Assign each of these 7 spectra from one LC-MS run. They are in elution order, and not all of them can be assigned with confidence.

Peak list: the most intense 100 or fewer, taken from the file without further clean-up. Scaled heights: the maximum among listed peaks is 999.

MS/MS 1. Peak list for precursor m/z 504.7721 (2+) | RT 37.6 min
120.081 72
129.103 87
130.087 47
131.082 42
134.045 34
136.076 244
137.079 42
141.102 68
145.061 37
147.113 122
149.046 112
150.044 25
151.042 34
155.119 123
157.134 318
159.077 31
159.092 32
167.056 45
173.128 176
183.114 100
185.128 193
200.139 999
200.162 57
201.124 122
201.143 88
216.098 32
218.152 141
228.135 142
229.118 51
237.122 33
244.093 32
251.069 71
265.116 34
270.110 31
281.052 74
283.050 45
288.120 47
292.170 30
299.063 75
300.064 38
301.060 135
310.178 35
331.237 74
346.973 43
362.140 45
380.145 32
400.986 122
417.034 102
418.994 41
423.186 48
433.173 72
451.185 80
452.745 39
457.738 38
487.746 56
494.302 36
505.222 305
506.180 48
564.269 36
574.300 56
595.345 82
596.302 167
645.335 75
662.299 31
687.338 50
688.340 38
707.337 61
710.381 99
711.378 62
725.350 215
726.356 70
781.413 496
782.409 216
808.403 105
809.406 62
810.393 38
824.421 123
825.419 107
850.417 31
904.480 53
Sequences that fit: {"NIADTYIAK": "99%"}
Formula: C45H73N11O15 | Monoisotopic mass: 1007.5288 Da | Precursor mass error: +0.9 ppm | Bond coverage: 7 of 8 | Organism: Aspergillus oryzae | Neutral mass: 1007.530 Da
Ion assignments: {"147.113": "y1", "218.152": "y2", "331.237": "y3", "494.302": "y4", "595.345": "y5", "710.381": "y6", "781.413": "y7", "228.135": "b2", "129.103": "y1-H2O", "130.087": "y1-NH3", "201.124": "y2-NH3", "200.139": "a2", "270.110": "int. ADT-H2O", "288.120": "int. ADT", "362.140": "int. DTY-H2O", "380.145": "int. DTY", "451.185": "int. ADTY", "136.076": "imm. Y", "137.079": "imm. Y M+1", "201.143": "a2 M+1", "711.378": "y6 M+1"}

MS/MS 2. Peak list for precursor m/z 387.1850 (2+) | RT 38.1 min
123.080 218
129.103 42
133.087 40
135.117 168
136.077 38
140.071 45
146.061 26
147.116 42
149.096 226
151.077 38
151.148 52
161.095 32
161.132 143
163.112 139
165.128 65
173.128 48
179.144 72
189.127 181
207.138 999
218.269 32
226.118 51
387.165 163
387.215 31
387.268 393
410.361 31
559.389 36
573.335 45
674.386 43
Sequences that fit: unassigned
Neutral mass: 772.355 Da

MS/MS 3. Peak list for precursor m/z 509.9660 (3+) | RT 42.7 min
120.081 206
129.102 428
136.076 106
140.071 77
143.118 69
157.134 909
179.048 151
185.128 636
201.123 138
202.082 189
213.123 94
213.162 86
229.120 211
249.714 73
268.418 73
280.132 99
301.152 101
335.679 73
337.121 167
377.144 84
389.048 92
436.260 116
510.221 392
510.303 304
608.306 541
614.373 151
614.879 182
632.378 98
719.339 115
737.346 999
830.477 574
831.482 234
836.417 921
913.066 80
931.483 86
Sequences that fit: {"NSVVGIKPTVGLTSR": "75%", "other": "25%"}
Neutral mass: 1526.876 Da
Ion assignments: {"632.378": "y6", "830.477": "y8", "614.373": "y12²⁺", "202.082": "b2", "301.152": "b3", "614.879": "y12²⁺ M+1", "831.482": "y8 M+1"}
Probable co-eluting peptide: ALVEGDAFAK [z=2] - b2 185.128, y4 436.260, y6 608.306, y7 737.346, y8 836.417

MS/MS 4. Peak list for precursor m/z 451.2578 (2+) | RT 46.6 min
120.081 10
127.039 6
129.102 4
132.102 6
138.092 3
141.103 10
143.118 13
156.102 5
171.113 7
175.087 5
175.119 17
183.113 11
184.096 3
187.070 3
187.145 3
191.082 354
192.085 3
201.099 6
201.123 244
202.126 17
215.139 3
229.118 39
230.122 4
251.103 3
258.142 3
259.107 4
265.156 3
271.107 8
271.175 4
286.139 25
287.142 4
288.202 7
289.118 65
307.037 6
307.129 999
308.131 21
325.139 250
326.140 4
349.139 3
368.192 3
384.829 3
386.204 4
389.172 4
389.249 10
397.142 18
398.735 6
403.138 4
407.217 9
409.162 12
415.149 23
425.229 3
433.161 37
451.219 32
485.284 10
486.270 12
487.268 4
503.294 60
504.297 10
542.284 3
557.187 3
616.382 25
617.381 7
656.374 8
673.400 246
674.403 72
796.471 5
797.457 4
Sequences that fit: {"DLGLNTIR": "95%"}
Formula: C38H68N12O13 | Monoisotopic mass: 900.5029 Da | Precursor mass error: -2.0 ppm | Bond coverage: 6 of 7 | Organism: Aspergillus oryzae | Neutral mass: 900.501 Da
Ion assignments: {"175.119": "y1", "288.202": "y2", "389.249": "y3", "503.294": "y4", "616.382": "y5", "673.400": "y6", "229.118": "b2", "286.139": "b3", "271.175": "y2-NH3", "485.284": "y4-H2O", "486.270": "y4-NH3", "656.374": "y6-NH3", "201.123": "a2", "258.142": "a3", "386.204": "int. GLNT", "202.126": "a2 M+1", "230.122": "b2 M+1", "287.142": "b3 M+1", "504.297": "y4 M+1", "617.381": "y5 M+1", "674.403": "y6 M+1"}

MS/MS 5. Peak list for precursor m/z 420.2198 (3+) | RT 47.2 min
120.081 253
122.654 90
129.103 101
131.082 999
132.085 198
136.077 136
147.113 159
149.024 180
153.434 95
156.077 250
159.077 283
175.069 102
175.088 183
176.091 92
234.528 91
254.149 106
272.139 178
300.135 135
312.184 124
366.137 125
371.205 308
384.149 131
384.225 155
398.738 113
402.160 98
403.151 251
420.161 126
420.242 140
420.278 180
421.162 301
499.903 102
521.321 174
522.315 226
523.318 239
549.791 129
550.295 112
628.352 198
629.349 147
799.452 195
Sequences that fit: no peptide assigned
Neutral mass: 1257.638 Da

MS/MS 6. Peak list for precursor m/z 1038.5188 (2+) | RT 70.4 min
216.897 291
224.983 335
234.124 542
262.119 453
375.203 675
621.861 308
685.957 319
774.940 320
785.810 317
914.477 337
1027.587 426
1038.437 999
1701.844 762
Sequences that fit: {"NFLSGSDDNVISQIENPVK": "60%", "other": "40%"}
Neutral mass: 2075.023 Da
Ion assignments: {"914.477": "y8", "1027.587": "y9", "1701.844": "y16", "262.119": "b2", "375.203": "b3", "234.124": "a2"}

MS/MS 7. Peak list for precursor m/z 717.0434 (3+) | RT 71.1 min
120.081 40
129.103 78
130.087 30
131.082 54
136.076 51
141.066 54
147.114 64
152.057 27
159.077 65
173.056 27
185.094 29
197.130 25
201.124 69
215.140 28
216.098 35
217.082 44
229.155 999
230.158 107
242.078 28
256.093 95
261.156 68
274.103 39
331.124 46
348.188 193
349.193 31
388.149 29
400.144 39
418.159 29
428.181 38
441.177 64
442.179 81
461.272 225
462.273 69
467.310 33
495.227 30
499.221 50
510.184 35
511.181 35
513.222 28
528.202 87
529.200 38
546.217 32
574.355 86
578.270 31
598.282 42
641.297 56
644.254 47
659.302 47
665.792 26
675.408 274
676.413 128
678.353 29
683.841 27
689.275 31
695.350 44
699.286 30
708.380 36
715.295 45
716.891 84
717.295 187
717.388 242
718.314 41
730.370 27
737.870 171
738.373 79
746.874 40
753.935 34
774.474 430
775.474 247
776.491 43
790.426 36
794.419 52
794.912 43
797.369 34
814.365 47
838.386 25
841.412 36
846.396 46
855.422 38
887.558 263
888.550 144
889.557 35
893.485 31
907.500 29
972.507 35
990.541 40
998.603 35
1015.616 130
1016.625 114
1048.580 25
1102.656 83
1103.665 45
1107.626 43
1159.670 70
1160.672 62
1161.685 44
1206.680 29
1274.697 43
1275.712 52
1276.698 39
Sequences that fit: unknown
Neutral mass: 2148.108 Da
A peptide near this m/z would explain some peaks: GTDGSQIVTILSNK [z=2] - y1 147.114, b2 159.077, y2 261.156, b3 274.103, b4 331.124, y3 348.188, b5 418.159, y4 461.272, b6 546.217, y5 574.355, b7 659.302, y6 675.408, y7 774.474, y8 887.558, y9 1015.616, y11 1159.670, y12 1274.697

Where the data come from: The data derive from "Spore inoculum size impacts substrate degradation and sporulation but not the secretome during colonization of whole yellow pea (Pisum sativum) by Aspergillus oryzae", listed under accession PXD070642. Species listed for the study: Lathyrus oleraceus and Aspergillus oryzae RIB40. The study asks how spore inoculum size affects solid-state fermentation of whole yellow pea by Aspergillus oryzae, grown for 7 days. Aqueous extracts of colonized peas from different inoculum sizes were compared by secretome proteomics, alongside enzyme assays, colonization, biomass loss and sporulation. Aqueous extracts of colonized peas; SDC lysis, TCEP/CAA reduction-alkylation, Lys-C/trypsin digestion, C18 cleanup; nanoLC C18 85 min gradient, Orbitrap Exploris 480 DDA HCD, technical triplicates. Sample details: material: aqueous extract of colonized pea; time: 7 days; medium: whole yellow pea (solid-state fermentation). Enzymatic digestion was performed using trypsin. The data come from Orbitrap Exploris 480.